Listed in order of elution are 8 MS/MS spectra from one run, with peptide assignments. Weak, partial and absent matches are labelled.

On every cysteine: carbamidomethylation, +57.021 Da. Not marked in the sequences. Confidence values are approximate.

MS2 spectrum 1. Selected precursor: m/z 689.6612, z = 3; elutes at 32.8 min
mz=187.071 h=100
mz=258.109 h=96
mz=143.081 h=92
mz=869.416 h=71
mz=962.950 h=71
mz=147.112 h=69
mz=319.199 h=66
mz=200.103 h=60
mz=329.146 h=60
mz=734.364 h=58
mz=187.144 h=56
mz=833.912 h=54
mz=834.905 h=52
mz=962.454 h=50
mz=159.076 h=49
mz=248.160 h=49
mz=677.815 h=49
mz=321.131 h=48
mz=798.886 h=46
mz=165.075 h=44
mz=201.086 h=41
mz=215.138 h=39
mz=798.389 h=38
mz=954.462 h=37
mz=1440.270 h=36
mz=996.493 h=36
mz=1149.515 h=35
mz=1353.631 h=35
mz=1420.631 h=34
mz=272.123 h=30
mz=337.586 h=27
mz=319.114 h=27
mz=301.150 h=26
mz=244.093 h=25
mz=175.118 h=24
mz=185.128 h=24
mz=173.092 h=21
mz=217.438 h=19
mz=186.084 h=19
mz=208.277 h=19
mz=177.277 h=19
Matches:
  AAGEAAEIDEIRDQYDATK isolated at M+1 (high)
Formula: C86H136N24O35; Organism: Pseudoramibacter alactolyticus
Fragment assignments:
int. AGE	258.109
b2	143.081
y15^2	869.416
y17^2 iso1	962.950
y1	147.112
y3	319.199
b3	200.103
b4	329.146
y14^2	833.912
y17^2	962.454
y2	248.160
y13^2 iso1	798.886
y13^2	798.389
y8	996.493
y11	1353.631
int. EAA	272.123
a4	301.150

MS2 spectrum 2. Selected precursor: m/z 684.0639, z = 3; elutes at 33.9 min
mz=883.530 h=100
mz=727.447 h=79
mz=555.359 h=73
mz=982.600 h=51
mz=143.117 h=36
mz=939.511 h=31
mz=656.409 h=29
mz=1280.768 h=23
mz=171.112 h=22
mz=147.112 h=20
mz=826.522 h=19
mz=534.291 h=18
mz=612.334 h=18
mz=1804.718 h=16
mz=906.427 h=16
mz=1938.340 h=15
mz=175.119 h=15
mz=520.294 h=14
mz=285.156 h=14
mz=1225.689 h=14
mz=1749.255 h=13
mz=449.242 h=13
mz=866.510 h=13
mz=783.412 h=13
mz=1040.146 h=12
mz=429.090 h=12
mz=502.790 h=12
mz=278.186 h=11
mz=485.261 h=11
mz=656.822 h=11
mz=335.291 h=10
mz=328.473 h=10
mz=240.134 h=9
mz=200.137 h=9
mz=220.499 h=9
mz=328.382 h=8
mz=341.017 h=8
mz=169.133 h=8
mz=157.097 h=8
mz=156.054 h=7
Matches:
  GLNPIHHGLQVGVATPVIAR isolated at M+1 (high)
Formula: C92H153N29O24; Organism: Pseudoramibacter alactolyticus
Fragment assignments:
y9	883.530
y7	727.447
y5	555.359
y10	982.600
a2	143.117
b9	939.511
y6	656.409
y13	1280.768
b2	171.112
y8	826.522
b10^2	534.291
b12^2	612.334
y1	175.119
b3	285.156
y9-NH3	866.510
y5^2	278.186
int. PIHH	485.261
int. VG	157.097

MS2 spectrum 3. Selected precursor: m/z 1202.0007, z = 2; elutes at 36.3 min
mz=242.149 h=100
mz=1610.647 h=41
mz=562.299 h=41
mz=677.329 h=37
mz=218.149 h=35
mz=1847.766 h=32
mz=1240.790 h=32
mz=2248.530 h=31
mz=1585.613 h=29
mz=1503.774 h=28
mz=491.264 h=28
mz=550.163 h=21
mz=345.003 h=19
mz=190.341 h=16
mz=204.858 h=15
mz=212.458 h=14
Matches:
  IQVDVM(ox)DCTGCGNCVDACIAK isolated at M+1 (fairly high)
Formula: C93H156N28O36S5; Organism: Pseudoramibacter alactolyticus
Fragment assignments:
b2	242.149
y5	562.299
y6	677.329
y2	218.149
y14	1585.613
y4	491.264

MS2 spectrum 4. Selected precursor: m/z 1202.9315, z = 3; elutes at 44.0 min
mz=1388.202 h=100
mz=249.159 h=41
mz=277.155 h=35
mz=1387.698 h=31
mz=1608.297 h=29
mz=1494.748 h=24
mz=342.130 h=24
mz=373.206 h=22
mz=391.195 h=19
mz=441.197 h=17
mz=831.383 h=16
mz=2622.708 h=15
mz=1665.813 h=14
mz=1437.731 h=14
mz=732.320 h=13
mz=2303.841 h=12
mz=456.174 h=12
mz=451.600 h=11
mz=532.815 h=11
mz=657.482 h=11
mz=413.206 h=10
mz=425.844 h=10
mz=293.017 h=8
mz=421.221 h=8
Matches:
  YLNPEDVPAEEVEHEREILTIQAQNEGKPEK isolated at M+2 (very low)
  YLNPEDVPAEEVEHEREILTIQAQN(deam)EGKPEK isolated at M+1 (very low)
  YLNPEDVPAEEVEHEREILTIQAQ(deam)NEGKPEK isolated at M+1 (very low)
  YLNPEDVPAEEVEHEREILTIQ(deam)AQNEGKPEK isolated at M+1 (very low)
Fragment assignments, assuming the first:
y24^2 iso1	1388.202
a2	249.159
b2	277.155
y24^2	1387.698
b28-NH3^2	1608.297
y26^2	1494.748
int. PED	342.130
y3	373.206
b3	391.195
int. PEDV	441.197
b7	831.383
b6	732.320
int. NPED	456.174

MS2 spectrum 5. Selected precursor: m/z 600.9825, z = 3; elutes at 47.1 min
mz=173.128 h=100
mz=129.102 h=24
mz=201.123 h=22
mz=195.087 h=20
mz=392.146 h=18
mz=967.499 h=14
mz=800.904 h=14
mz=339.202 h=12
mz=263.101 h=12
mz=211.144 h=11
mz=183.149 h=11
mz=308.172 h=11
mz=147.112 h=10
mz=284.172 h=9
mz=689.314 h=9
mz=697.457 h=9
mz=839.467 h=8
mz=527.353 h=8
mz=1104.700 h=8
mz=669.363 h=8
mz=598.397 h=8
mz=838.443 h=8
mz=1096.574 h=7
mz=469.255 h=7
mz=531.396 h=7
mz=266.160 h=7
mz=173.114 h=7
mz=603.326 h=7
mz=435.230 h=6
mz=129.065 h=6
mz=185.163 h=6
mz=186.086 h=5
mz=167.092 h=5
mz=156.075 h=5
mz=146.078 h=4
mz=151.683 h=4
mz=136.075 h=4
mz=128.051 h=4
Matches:
  SIFDELKEQLQANHK isolated at M+1 (high)
Formula: C79H126N22O26; Organism: Pseudoramibacter alactolyticus
Fragment assignments:
a2	173.128
y1-H2O	129.102
b2	201.123
int. FDE	392.146
y8	967.499
int. FD	263.101
y1	147.112
y2	284.172
y11^2	669.363
y7	838.443
y4	469.255
y2-H2O	266.160
int. AN	186.086

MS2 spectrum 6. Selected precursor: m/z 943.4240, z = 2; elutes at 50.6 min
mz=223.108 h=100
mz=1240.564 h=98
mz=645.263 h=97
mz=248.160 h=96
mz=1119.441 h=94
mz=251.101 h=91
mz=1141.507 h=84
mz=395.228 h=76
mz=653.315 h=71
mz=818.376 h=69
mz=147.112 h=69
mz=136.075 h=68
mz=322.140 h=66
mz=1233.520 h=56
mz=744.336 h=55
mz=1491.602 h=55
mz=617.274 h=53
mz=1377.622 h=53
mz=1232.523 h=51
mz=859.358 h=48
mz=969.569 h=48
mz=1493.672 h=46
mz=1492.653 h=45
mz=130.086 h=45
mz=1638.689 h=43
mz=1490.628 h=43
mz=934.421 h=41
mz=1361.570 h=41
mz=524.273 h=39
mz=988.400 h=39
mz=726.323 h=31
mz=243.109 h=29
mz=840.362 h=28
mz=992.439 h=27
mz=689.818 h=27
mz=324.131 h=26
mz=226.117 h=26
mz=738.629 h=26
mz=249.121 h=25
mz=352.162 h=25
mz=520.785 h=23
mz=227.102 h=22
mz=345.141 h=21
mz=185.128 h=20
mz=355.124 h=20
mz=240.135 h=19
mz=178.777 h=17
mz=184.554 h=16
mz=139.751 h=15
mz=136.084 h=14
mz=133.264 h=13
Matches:
  SYAADHVDEMIEEFTK isolated at M+1 (high)
Formula: C82H121N19O30S; Organism: Pseudoramibacter alactolyticus
Fragment assignments:
a2	223.108
y10	1240.564
b6	645.263
y2	248.160
b10	1119.441
b2	251.101
y9	1141.507
y3	395.228
y5	653.315
y1	147.112
imm Y	136.075
b3	322.140
b11 iso1	1233.520
b7	744.336
y11	1377.622
b11	1232.523
b8	859.358
y12	1492.653
y1-NH3	130.086
b13	1490.628
b12	1361.570
y4	524.273
b9	988.400
b7-H2O	726.323
int. ADH	324.131
int. DHV	352.162

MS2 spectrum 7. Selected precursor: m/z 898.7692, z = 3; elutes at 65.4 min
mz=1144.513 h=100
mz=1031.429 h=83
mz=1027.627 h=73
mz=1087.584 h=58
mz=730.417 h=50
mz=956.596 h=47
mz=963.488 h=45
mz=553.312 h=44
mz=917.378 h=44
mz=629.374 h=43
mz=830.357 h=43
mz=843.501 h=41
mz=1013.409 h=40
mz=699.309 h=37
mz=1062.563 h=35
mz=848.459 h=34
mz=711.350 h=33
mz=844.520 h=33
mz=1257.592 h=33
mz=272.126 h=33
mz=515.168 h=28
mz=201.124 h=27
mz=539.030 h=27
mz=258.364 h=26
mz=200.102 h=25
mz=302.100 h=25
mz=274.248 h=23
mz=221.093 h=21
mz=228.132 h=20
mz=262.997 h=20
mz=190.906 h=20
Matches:
  LRPGEPPTVDSAESLLNSMFFDDR isolated at M+1 (fairly high)
Formula: C117H181N31O40S; Organism: Pseudoramibacter alactolyticus
Fragment assignments:
y9	1144.513
y8	1031.429
b5	553.312
y7	917.378
y6	830.357
y8-H2O	1013.409
y5	699.309
b10	1062.563
b8	848.459
y10	1257.592
int. TV	201.124

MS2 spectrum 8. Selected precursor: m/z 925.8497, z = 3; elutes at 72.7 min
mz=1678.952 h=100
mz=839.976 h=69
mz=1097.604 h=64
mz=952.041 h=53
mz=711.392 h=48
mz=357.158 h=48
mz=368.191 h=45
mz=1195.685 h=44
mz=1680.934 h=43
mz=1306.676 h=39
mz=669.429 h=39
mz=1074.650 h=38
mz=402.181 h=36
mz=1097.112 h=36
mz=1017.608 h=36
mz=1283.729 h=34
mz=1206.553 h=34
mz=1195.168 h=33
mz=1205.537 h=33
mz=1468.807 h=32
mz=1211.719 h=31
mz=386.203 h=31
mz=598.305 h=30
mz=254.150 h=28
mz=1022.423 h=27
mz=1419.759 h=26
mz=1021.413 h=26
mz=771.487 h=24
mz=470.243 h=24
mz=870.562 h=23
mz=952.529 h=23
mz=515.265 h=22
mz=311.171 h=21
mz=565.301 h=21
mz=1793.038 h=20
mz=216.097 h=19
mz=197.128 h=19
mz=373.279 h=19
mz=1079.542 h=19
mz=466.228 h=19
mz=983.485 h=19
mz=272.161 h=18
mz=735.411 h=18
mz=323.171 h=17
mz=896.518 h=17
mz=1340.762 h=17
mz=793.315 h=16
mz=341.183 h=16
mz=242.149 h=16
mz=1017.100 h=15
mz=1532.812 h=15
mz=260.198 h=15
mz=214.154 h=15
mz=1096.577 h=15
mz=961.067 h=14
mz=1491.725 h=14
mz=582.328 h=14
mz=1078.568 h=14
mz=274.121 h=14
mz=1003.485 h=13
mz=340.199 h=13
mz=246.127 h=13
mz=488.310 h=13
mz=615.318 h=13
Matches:
  LGTNPVCIQLPIGAEHGFVGIIDLIK isolated at M+1 (high)
Formula: C127H208N32O35S; Organism: Pseudoramibacter alactolyticus
Fragment assignments:
y16	1678.952
y16^2	839.976
y20^2 iso1	1097.604
y18-NH3^2	952.041
int. PVC	357.158
b4-H2O	368.191
y10	1074.650
int. CIQ	402.181
y20^2	1097.112
y19^2 iso1	1017.608
y22^2	1195.168
y14	1468.807
y11	1211.719
b4	386.203
int. PVCIQ	598.305
b3-H2O	254.150
y7	771.487
int. PVCI	470.243
y8	870.562
int. CIQL	515.265
int. NPV	311.171
b6-NH3	565.301
int. TN	216.097
int. PV	197.128
y3	373.279
b10-NH3	1079.542
b5-NH3	466.228
b9	983.485
b3	272.161
y17^2	896.518
y12	1340.762
int. IQ	242.149
y19^2	1017.100
y2	260.198
int. IQ-CO	214.154
b10	1096.577
b6	582.328
b10-H2O	1078.568
int. CI	274.121
int. CI-CO	246.127
y4	488.310

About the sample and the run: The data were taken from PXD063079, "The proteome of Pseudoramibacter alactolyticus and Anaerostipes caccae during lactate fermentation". Organisms in this study: Anaerostipes caccae and Pseudoramibacter alactolyticus. Conditions of this sample: material: cells; time: mid-exponential phase. The digestion used trypsin. The instrument in this experiment was Q Exactive; ions were fragmented by HCD.